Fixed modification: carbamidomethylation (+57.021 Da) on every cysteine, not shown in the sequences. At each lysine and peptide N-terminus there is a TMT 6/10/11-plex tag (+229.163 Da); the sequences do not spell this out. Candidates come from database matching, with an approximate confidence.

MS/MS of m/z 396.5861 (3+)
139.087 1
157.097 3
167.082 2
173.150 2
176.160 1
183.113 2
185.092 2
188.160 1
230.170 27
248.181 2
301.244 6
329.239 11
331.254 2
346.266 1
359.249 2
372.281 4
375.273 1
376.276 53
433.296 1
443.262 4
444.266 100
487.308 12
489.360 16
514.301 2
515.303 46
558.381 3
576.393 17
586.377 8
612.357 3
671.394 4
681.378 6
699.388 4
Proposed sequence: VDAPSLK
Confidence: secure, 99%
PTMs: only the fixed ones
Explained intensity: 90%
From protein: Decorin (Dcn, P28654)
Organism: Mus musculus
Precursor neutral mass: 1186.736 Da
Fragment assignments: {"376.28": "y1", "489.36": "y2", "576.39": "y3", "329.24": "b1", "444.27": "b2", "515.30": "b3", "612.36": "b4", "699.39": "b5", "359.25": "y1-NH3", "558.38": "y3-H2O", "681.38": "b5-H2O", "301.24": "a1", "487.31": "a3", "671.39": "a5", "157.10": "PS-CO internal", "167.08": "PS-H2O internal", "185.09": "PS internal", "230.17": "tag ion"}

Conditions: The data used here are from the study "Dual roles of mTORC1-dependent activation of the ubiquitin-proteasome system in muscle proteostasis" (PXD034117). Sample from Mus musculus. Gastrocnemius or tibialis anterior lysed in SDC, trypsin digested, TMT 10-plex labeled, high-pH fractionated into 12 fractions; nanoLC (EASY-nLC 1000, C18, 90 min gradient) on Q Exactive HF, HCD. The sample: material: skeletal muscle. Proteolytic enzyme: trypsin. The spectra were recorded on Q Exactive HF.